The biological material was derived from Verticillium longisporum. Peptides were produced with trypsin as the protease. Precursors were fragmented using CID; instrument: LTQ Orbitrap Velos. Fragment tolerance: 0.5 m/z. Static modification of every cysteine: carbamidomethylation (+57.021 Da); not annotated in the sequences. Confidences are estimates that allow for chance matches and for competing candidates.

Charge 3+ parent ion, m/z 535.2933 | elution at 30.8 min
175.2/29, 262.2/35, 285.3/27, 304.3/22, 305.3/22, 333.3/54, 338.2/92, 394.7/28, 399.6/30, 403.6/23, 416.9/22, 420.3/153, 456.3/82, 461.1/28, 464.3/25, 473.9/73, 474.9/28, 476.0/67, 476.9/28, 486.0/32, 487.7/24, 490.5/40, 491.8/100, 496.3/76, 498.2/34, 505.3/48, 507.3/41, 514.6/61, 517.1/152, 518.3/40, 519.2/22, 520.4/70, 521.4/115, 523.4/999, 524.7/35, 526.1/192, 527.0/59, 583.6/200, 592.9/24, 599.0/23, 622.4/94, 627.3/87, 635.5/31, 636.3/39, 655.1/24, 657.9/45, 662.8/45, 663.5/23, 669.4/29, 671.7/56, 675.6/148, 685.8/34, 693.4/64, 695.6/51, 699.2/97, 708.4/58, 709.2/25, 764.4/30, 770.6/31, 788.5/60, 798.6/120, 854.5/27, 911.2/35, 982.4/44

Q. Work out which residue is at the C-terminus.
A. It is arginine (R).

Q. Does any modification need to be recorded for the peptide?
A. No modification to report.

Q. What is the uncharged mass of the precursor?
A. Mass (neutral) 1602.858 Da, computed as (m/z − 1.00728) × 3.

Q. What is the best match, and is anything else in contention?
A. VPVTTSNVLATTSASR (firm)

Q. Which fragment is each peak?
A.
- y1, 175.2
- y2, 262.2
- y3, 333.3
- y4, 420.3
- b9(2+), 456.3
- b10(2+), 491.8
- y5, 521.4
- b12(2+), 592.9
- y6, 622.4
- b13-H2O(2+), 627.3
- y7, 693.4
- b8, 798.6

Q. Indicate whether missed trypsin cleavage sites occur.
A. There are none.

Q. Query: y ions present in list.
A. y1, y2, y3, y4, y5, y6 and y7.

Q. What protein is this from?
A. FAD-dependent oxidoreductase dbaF like protein (HYQ45_006853, A0A8I2ZQA1), residues 114 to 129 (other genes whose proteins hold it: 1).